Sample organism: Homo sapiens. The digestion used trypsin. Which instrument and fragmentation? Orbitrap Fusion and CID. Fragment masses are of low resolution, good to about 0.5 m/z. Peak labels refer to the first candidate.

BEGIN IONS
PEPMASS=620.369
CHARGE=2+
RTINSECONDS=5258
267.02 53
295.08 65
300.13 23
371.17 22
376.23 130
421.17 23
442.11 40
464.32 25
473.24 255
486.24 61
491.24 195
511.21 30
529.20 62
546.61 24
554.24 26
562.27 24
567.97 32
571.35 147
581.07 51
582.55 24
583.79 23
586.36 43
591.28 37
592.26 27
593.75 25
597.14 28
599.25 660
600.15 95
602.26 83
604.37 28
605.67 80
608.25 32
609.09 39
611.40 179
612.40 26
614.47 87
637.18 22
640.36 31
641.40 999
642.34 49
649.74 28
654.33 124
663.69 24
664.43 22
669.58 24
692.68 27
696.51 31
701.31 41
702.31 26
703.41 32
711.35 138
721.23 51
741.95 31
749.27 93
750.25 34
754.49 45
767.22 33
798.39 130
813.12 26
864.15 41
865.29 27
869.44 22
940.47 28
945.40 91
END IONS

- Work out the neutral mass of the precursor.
  1238.723 Da, where the mass equals 2 times (m/z − 1.00728).

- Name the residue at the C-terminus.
  Lysine [K].

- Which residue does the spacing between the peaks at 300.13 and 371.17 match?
  gap=71.04; residue=alanine (A); residue mass=71.04

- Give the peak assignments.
  y1 +K(tmt) = 376.23 | y2 +P = 473.24 | y4 +PA = 641.40 | y5 +I = 754.49 | y6 +D = 869.44 | y7 +A = 940.47 | b2 +IW = 300.13 | b3 +A = 371.17 | b4 +D = 486.24 | b5 +I = 599.25 | b7-18 = 749.27 | p-18^2+ = 611.40 | b5 iso1 = 600.15 | y4 iso1 = 642.34 | b7-18 iso1 = 750.25

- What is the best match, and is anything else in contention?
  IWADIPAPK(tmt)
Confidence in the match: near certain

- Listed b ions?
  b2, b3, b4 and b5.

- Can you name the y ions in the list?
  y1, y2, y4, y5, y6 and y7.

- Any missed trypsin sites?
  It has none.